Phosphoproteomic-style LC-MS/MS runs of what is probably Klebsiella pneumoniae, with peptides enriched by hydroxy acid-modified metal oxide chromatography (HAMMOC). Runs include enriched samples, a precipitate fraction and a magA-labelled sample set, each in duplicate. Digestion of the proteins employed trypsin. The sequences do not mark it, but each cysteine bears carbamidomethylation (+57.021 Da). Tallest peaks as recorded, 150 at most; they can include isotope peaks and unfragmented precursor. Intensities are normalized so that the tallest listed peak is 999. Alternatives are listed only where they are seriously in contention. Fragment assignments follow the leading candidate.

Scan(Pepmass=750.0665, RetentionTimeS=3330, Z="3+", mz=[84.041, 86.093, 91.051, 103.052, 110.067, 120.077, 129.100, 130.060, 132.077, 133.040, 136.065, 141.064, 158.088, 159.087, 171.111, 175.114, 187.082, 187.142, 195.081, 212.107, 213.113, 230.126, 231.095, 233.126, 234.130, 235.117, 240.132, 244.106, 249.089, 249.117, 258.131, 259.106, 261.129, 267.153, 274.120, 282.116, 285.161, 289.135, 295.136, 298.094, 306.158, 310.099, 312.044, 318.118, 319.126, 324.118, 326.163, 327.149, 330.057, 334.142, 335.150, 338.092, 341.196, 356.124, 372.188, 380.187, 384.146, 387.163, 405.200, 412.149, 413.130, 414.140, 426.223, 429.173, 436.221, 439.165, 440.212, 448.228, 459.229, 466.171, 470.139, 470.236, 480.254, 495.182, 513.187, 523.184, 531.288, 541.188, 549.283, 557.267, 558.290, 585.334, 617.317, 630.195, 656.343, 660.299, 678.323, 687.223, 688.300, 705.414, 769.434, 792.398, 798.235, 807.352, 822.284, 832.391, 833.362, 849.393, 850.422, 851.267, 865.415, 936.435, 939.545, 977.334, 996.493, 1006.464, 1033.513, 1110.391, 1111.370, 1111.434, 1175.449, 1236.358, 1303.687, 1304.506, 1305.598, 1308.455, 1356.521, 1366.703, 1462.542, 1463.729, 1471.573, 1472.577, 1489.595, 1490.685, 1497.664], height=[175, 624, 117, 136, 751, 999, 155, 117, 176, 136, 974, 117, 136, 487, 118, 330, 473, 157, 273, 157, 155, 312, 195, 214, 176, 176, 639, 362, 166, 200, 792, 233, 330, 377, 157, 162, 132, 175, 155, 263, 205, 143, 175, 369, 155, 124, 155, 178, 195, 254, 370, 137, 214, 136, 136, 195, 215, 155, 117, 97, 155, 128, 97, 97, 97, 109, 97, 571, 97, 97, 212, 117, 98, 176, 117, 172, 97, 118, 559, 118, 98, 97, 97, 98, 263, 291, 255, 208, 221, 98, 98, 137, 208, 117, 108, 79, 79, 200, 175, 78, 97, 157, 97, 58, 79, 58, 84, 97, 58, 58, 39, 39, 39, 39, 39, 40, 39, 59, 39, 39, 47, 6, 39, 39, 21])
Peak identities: 341.196 = y3, 470.236 = y4, 557.267 = y5, 656.343 = y6, 769.434 = y7, 939.545 = y9, 261.129 = b2, 996.493 = b8, 1366.703 = b12, 129.100 = y1-H2O, 1463.729 = y14-NH3, 850.422 = b7-NH3, 233.126 = a2
Likeliest peptide: M(+15.99)LLEQHVEELAGIIVSEHGK
Est. probability: 0.90
Mods: oxidation on M1; Monoisotopic mass: 2247.1569 Da; Share of listed intensity explained: 8%; Bond coverage: 9 of 19; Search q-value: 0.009; Observed mass: 2247.178 Da; Residues whose order the peaks leave open: M1-L2, L3-E8, E9-A11, H18-K20
Probable second peptide in the scan: ASVAWFFEGCGHCDYCNSGNETLCR [z=4] - 335.150 = y2, 549.283 = y4, 678.323 = y5, 849.393 = y7, 936.435 = y8